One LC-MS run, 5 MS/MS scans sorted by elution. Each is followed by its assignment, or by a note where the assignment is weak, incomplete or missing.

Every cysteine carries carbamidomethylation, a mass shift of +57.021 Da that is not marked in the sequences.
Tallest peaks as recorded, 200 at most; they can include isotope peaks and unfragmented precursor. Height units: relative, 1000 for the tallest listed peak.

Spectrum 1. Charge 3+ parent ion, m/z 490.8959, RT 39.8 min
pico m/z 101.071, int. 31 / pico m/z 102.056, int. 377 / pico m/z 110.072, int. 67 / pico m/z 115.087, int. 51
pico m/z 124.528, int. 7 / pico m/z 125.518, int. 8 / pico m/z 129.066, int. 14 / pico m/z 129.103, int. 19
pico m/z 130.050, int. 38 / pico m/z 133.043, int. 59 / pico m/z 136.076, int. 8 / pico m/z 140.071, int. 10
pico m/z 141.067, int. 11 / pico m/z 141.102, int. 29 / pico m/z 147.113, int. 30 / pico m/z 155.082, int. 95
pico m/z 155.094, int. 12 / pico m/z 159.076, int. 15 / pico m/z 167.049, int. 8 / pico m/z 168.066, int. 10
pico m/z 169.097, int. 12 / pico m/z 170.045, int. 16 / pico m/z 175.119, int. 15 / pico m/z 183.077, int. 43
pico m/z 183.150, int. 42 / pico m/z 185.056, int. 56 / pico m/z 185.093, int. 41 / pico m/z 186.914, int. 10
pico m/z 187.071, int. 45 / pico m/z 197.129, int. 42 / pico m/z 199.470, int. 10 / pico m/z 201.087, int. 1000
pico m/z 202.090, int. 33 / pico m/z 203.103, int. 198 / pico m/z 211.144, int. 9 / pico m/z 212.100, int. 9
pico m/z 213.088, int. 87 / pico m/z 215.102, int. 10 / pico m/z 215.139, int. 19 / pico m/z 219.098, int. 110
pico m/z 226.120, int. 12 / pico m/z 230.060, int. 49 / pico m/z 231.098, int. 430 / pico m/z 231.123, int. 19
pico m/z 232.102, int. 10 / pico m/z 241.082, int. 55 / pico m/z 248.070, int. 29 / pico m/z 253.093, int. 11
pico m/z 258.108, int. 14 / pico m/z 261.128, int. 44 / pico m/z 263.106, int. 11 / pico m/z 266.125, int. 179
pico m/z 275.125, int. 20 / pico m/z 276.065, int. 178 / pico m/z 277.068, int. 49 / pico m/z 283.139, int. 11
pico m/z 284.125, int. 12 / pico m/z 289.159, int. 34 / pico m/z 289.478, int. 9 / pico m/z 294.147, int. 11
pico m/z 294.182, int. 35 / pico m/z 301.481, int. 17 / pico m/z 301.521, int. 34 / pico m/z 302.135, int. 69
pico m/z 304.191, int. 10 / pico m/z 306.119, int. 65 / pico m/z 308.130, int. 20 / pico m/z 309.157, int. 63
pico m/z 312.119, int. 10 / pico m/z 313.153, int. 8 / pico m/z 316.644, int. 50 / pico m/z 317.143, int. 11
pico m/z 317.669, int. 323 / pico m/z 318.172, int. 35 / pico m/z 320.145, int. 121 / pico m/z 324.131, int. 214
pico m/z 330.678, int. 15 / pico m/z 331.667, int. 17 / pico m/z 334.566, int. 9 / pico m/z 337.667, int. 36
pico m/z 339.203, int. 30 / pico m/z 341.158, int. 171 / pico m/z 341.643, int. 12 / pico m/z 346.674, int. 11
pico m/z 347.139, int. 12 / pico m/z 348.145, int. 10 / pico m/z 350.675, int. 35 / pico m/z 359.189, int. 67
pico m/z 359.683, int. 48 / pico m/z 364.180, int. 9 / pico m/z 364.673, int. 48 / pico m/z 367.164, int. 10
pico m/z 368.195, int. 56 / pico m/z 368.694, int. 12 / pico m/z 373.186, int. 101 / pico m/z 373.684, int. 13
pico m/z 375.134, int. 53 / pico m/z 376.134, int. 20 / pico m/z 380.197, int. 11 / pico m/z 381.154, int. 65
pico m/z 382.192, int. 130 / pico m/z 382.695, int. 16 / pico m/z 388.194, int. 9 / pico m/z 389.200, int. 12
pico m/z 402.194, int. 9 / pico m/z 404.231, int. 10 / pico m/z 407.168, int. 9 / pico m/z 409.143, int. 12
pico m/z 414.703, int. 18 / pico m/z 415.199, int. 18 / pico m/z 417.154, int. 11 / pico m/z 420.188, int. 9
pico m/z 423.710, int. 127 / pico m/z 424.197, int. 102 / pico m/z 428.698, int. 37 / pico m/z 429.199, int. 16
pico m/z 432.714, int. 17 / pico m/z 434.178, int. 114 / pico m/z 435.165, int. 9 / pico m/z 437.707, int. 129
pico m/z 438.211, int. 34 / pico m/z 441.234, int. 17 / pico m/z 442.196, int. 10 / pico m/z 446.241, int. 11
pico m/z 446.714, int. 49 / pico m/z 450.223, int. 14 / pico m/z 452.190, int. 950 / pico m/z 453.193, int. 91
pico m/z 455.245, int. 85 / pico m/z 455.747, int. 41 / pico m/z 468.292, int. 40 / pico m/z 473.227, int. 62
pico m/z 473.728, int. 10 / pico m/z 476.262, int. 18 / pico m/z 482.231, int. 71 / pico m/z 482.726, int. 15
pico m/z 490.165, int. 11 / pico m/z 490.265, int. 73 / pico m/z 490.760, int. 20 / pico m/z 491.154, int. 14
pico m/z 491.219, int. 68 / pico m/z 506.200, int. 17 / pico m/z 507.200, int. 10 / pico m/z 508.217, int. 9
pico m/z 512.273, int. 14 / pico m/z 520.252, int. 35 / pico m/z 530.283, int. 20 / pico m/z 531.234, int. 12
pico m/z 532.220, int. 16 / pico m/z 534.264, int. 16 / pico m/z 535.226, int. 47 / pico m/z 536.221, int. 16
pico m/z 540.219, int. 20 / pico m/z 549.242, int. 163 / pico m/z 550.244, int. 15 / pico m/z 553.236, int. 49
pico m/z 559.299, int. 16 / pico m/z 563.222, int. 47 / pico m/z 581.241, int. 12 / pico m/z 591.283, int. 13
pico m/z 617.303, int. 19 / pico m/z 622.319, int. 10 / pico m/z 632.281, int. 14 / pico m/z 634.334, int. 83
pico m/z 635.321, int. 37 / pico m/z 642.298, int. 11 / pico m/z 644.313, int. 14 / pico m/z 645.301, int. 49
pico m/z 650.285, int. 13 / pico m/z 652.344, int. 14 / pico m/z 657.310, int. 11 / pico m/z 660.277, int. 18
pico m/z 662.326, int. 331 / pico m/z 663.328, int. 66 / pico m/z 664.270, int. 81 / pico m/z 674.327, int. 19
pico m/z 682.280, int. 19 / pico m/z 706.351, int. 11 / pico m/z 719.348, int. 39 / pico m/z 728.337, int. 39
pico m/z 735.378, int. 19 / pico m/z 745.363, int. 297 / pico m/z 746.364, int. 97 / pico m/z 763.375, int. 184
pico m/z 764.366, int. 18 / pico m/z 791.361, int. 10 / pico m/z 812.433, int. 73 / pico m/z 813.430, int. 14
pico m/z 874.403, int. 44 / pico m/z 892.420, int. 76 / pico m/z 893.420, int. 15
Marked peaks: none
Top candidate: unidentified

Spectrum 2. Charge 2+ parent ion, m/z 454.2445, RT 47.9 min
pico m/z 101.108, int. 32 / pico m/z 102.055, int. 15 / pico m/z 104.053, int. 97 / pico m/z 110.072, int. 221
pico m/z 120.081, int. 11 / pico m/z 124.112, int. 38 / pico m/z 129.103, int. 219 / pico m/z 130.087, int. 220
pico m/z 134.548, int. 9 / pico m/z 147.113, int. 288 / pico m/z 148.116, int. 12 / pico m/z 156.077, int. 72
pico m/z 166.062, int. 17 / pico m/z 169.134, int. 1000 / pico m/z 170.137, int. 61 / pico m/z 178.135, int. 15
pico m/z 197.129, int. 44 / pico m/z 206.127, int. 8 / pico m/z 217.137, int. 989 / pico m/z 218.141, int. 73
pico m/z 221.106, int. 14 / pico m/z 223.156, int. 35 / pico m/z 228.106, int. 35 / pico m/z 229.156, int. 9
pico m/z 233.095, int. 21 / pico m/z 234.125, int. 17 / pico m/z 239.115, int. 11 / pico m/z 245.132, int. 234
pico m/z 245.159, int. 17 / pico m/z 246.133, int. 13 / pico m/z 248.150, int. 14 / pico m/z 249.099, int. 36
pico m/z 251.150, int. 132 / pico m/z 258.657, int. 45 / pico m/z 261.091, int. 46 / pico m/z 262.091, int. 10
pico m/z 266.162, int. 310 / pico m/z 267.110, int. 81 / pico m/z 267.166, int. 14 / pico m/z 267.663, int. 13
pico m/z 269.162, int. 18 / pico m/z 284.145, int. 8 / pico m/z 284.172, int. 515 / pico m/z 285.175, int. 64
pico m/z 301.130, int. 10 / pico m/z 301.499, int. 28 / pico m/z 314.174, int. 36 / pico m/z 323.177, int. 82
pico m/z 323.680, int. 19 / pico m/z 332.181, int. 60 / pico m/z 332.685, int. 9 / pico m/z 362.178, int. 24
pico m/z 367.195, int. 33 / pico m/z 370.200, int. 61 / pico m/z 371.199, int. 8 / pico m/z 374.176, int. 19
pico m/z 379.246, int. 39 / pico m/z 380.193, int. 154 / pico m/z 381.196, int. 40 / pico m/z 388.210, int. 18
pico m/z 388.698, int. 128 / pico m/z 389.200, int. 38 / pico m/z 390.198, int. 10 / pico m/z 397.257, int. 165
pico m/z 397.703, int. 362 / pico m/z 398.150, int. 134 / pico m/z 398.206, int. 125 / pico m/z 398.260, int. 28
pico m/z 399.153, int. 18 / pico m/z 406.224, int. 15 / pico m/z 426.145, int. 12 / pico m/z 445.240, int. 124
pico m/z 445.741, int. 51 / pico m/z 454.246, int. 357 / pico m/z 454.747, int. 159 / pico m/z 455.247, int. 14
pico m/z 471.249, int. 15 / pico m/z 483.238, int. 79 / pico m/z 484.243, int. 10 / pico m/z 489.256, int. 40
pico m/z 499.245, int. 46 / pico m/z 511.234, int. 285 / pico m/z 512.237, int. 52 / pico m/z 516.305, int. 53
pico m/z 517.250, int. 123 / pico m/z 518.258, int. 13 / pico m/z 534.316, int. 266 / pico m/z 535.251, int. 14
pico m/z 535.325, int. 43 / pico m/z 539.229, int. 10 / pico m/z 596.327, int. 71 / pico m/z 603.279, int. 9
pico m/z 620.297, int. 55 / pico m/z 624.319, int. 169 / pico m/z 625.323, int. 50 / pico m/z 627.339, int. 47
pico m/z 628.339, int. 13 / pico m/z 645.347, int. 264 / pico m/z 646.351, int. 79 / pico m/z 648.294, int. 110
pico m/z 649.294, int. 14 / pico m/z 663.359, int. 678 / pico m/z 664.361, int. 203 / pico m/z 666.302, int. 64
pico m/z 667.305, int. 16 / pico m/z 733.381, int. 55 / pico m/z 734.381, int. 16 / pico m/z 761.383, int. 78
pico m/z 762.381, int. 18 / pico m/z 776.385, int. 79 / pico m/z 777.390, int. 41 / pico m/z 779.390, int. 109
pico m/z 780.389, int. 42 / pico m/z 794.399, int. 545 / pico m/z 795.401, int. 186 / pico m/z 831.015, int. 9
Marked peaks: 101.108 is immonium K, 102.055 is immonium E, 110.072 is immonium H, 120.081 is immonium F, 129.103 is y1-18, 130.087 is y1-17, 147.113 is y1, 148.116 is y1 isotope, 217.137 is a2, 218.141 is a2 isotope, 223.156 is internal HI-28, 239.115 is internal EH-28, 245.132 is b2, 246.133 is b2 isotope, 249.099 is internal EH-18, 251.150 is internal HI, 267.110 is internal EH, 267.663 is y4^2, 323.177 is y5-18^2, 323.680 is y5-18^2 isotope, 332.181 is y5^2, 332.685 is y5^2 isotope, 374.176 is b3, 379.246 is y3-18, 388.210 is internal HHI, 397.257 is y3, 445.240 is p-18^2, 445.741 is p-18^2 isotope, 454.246 is p^2, 454.747 is p^2 isotope, 455.247 is p^2 2nd isotope, 483.238 is a4, 484.243 is a4 isotope, 511.234 is b4, 512.237 is b4 isotope, 516.305 is y4-18, 534.316 is y4, 620.297 is a5, 645.347 is y5-18, 646.351 is y5-18 isotope, 648.294 is b5, 649.294 is b5 isotope, 663.359 is y5, 664.361 is y5 isotope, 733.381 is a6, 734.381 is a6 isotope, 761.383 is b6, 762.381 is b6 isotope
Top candidate: FPEHHIK
Estimated confidence: 0.50
Other contenders: LMECKVK (0.05)

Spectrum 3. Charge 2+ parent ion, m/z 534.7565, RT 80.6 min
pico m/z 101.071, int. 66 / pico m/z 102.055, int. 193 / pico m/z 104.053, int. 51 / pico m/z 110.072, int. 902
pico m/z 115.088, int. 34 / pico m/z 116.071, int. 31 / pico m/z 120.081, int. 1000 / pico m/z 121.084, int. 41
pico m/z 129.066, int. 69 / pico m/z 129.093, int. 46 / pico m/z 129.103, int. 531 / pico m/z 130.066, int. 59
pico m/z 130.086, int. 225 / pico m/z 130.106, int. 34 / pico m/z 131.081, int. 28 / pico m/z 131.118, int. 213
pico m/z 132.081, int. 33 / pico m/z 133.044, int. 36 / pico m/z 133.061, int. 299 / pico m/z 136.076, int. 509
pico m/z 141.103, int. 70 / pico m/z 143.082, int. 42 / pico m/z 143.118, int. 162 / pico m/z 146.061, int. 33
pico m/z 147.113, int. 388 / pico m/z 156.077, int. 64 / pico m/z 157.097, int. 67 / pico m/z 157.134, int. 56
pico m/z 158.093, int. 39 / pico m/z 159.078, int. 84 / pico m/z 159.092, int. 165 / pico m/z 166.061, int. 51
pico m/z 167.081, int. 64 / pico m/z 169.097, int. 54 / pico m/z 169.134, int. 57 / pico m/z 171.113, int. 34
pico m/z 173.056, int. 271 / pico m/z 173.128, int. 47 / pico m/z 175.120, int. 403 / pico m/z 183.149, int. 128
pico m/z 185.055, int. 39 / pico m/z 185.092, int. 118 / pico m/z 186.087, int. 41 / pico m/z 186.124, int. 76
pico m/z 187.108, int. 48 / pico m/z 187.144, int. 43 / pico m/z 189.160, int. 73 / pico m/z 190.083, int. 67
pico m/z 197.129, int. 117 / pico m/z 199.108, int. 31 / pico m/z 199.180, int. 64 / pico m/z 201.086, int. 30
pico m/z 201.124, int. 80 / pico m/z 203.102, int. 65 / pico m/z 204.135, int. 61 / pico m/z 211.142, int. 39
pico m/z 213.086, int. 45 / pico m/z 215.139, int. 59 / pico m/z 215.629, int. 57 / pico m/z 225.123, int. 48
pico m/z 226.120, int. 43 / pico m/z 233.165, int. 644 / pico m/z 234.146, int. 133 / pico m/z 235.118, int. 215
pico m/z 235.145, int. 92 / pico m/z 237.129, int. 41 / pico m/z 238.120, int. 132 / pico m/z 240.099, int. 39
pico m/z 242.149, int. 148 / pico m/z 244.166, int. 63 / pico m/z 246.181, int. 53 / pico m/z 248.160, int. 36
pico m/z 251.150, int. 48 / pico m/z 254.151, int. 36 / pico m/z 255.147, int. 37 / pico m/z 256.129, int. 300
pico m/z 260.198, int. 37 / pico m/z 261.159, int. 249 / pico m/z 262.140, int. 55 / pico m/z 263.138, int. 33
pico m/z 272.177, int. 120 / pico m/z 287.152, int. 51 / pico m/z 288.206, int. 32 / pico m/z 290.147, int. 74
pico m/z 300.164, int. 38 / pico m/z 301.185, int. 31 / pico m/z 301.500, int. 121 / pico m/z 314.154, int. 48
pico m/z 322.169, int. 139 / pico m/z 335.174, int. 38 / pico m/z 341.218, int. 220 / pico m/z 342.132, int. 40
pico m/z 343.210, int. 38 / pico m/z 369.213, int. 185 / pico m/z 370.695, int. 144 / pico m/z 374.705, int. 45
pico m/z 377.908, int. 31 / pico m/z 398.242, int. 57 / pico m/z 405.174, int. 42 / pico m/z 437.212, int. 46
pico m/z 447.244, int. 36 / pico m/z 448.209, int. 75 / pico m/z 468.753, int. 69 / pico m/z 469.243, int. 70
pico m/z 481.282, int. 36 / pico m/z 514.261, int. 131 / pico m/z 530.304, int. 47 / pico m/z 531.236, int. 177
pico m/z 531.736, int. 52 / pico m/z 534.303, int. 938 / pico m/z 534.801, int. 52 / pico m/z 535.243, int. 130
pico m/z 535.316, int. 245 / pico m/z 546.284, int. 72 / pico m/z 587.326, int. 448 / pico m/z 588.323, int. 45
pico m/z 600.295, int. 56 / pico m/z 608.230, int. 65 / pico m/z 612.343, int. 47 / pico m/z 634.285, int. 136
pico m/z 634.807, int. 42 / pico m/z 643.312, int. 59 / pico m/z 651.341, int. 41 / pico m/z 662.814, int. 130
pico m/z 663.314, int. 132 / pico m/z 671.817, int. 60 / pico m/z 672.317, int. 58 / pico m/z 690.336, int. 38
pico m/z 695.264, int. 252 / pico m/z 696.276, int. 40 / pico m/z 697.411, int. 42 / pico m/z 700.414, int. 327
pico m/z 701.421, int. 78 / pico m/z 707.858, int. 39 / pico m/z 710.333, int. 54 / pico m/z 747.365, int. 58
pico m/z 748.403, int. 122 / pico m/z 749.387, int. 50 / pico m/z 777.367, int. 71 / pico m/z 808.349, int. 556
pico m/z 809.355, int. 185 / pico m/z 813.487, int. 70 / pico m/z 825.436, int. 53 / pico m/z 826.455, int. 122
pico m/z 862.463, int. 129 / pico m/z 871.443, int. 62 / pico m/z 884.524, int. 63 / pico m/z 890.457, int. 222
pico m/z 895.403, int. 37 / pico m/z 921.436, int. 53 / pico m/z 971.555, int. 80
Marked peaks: 120.081 is immonium F, 121.084 is immonium F isotope, 129.103 is y1-18, 130.086 is y1-17, 130.106 is y1-18 isotope, 133.044 is immonium C(cam), 147.113 is y1, 233.165 is a2, 261.159 is b2, 262.140 is y2, 448.209 is y4, 608.230 is y5, 695.264 is y6, 808.349 is y7, 809.355 is y7 isotope, 921.436 is y8
Top candidate: FILSCADDK
Estimated confidence: 0.95

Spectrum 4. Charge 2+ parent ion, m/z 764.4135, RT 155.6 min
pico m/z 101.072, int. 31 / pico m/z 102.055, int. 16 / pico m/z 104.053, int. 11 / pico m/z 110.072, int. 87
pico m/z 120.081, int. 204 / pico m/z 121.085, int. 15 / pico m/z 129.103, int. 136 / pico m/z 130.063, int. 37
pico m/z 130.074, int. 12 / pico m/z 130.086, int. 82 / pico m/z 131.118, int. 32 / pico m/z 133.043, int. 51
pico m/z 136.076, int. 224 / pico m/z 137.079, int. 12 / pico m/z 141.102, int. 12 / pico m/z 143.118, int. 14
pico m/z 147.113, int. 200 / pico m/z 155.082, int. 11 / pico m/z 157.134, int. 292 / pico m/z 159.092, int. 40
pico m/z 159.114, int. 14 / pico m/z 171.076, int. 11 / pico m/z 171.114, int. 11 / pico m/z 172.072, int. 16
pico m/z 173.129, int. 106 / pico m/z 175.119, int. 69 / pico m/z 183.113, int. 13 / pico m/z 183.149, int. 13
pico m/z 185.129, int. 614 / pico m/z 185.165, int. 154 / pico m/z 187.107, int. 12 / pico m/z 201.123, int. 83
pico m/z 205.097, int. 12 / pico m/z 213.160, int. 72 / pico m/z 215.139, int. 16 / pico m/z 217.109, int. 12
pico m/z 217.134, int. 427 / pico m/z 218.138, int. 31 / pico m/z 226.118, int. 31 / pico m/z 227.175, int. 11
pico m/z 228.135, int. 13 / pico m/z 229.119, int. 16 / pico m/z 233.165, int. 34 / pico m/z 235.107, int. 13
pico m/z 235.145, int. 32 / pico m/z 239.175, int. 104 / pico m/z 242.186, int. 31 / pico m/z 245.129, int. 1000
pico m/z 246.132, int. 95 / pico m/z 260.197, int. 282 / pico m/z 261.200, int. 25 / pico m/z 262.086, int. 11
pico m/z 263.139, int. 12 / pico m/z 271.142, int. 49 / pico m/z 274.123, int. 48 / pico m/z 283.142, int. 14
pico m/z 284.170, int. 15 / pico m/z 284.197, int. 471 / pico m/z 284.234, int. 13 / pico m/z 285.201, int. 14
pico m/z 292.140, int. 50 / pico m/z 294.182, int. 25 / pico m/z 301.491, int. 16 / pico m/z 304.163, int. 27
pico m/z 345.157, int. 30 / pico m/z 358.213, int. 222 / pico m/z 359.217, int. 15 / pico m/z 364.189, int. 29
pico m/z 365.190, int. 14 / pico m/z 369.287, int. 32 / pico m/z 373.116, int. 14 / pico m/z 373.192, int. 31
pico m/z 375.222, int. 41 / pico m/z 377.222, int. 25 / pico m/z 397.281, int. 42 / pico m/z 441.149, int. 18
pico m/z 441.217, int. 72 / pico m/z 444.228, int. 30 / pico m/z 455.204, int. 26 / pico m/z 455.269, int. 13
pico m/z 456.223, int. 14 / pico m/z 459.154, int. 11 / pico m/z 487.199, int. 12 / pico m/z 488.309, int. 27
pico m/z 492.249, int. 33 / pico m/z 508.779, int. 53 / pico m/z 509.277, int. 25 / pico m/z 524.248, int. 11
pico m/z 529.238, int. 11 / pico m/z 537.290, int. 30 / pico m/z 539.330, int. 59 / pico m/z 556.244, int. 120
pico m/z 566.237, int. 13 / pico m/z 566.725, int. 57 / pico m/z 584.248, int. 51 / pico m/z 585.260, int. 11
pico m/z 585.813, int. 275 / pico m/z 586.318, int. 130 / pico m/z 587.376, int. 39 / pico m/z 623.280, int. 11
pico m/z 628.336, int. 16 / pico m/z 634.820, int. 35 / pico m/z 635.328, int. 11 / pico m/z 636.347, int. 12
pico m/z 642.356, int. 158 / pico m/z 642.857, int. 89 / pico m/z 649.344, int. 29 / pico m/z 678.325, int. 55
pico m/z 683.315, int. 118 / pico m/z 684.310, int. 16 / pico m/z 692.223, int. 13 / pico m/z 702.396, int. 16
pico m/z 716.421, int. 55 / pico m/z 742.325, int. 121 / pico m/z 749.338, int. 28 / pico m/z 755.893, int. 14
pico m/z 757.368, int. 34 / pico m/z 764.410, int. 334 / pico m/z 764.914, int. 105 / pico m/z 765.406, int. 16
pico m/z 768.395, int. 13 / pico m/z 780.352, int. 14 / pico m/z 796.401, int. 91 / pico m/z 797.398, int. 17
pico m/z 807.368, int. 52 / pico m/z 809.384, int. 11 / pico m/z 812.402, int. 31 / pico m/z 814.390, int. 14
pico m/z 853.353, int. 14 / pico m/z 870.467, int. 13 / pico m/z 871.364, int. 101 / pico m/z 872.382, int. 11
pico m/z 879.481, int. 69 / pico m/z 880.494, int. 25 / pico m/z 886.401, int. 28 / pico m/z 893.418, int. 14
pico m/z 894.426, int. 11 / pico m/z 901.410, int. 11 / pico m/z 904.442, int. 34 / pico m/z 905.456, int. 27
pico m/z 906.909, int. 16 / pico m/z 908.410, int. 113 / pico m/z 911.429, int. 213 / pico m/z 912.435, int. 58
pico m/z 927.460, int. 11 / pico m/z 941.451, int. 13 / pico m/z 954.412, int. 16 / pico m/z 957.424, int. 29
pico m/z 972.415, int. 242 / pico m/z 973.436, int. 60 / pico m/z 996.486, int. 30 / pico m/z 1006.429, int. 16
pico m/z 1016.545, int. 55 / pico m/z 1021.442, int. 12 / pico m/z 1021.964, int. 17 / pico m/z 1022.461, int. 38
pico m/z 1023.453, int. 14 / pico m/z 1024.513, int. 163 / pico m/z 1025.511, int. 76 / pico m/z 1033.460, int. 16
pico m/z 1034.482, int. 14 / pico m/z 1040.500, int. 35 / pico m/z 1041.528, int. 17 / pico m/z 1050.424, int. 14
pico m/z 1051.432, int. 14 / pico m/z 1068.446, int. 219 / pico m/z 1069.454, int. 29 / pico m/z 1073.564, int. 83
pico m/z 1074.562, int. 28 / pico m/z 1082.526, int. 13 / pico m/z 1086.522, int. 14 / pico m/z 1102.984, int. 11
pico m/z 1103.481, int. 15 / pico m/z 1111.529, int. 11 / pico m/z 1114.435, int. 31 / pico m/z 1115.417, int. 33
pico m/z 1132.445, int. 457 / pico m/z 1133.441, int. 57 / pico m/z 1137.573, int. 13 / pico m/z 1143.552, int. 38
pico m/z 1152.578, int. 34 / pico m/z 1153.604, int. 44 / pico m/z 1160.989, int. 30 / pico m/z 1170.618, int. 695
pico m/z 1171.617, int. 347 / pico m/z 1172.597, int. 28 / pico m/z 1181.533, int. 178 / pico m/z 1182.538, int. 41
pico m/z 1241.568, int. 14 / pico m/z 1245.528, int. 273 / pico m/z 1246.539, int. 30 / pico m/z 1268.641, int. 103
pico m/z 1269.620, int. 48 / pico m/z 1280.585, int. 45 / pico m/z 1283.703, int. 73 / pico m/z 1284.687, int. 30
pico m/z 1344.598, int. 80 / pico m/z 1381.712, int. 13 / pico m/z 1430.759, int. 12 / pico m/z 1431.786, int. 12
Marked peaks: none
Top candidate: unidentified

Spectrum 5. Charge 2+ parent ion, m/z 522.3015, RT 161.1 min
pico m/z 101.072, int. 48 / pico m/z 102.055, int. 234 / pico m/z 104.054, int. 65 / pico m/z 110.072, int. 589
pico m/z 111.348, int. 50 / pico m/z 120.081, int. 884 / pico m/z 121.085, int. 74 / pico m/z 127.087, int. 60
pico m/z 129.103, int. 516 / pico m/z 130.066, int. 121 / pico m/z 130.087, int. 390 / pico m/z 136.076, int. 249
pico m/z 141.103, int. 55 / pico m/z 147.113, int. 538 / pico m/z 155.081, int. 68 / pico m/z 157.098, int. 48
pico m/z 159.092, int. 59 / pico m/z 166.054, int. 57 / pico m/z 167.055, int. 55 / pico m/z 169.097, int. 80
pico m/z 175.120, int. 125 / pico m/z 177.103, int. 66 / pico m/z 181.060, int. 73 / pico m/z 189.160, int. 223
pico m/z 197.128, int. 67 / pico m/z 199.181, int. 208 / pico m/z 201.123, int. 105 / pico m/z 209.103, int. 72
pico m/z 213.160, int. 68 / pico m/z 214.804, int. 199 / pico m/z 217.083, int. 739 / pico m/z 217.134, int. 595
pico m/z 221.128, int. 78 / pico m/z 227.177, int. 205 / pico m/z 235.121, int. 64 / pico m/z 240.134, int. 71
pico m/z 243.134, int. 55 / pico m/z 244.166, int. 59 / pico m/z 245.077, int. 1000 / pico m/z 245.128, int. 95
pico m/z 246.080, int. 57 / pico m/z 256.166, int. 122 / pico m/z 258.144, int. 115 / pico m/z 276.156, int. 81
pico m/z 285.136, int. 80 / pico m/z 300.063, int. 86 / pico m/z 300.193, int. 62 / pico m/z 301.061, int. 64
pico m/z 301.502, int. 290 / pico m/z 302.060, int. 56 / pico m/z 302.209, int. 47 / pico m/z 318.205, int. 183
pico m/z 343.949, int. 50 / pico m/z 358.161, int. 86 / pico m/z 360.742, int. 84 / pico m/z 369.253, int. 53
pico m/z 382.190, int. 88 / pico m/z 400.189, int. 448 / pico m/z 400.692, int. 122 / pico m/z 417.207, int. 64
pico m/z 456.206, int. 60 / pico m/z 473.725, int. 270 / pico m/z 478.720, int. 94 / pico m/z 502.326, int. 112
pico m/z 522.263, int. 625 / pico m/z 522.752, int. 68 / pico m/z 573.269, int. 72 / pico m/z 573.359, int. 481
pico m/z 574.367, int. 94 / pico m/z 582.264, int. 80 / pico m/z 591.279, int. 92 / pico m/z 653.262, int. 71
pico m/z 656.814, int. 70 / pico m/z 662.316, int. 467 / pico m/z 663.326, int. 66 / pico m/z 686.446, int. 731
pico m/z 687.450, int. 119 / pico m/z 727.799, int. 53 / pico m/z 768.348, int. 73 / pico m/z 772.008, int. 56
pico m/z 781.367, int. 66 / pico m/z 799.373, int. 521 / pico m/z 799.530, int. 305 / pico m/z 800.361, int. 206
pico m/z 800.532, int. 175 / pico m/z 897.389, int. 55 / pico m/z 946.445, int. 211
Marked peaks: 102.055 is a1, 129.103 is y1-18, 130.087 is y1-17, 147.113 is y1, 217.083 is a2, 245.077 is b2, 246.080 is b2 isotope, 258.144 is y2-18, 276.156 is y2, 358.161 is b3, 502.326 is y4, 573.359 is y5, 574.367 is y5 isotope, 686.446 is y6, 687.450 is y6 isotope, 799.530 is y7, 800.532 is y7 isotope
Top candidate: EDIIALIEK
Estimated confidence: 0.90

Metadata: The sample: organism: Gallus gallus; fraction: high-pH fraction 7. Digestion protease: trypsin. Spectra were acquired by HCD fragmentation; the instrument was Q Exactive.